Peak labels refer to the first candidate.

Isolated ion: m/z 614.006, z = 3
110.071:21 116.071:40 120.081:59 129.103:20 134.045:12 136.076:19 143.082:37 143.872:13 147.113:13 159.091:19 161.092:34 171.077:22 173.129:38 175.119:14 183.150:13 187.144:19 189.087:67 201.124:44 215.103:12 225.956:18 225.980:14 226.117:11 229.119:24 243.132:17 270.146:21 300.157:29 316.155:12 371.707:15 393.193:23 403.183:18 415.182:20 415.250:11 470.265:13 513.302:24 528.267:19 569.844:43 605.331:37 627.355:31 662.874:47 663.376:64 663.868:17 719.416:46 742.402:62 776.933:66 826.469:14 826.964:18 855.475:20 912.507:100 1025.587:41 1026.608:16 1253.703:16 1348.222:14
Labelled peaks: 175.119 -> y1 +R | 393.193 -> y3 +MS | 742.402 -> y6 +HLV | 371.707 -> y6(2+) | 855.475 -> y7 +L | 912.507 -> y8 +G | 1025.587 -> y9 +L | 513.302 -> y9(2+) | 569.844 -> y10(2+) +L | 1253.703 -> y11 +D | 627.355 -> y11(2+) | 662.874 -> y12(2+) +A | 719.416 -> y13(2+) +L | 776.933 -> y14(2+) +D | 826.469 -> y15(2+) +V | 189.087 -> b2 +ST | 403.183 -> b4 +VD | 171.077 -> b2-18 | 270.146 -> b3-18 | 161.092 -> a2 | 173.129 -> internal TV-28 | 201.124 -> internal TV | 215.103 -> internal VD | 229.119 -> internal DL | 300.157 -> internal DLA | 415.182 -> internal DLAD | 110.071 -> immonium H | 663.376 -> y12(2+)+i | 826.964 -> y15(2+)+i
Call: STVDLADLLGLHLVMSR
ID confidence: confident
Formula: C80H138N22O25S
Monoisotopic mass: 1838.9924 Da
Matched intensity: 68%
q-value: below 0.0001
Measured neutral mass: 1838.996 Da

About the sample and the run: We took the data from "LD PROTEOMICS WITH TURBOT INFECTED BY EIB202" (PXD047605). This one is from Scophthalmus maximus. Sample details: material: liver lipid droplets; time: 48 hours post-injection; treatment: PBS injection (control). The sample was digested using trypsin. Mass spectrometer Q Exactive HF, fragmentation HCD.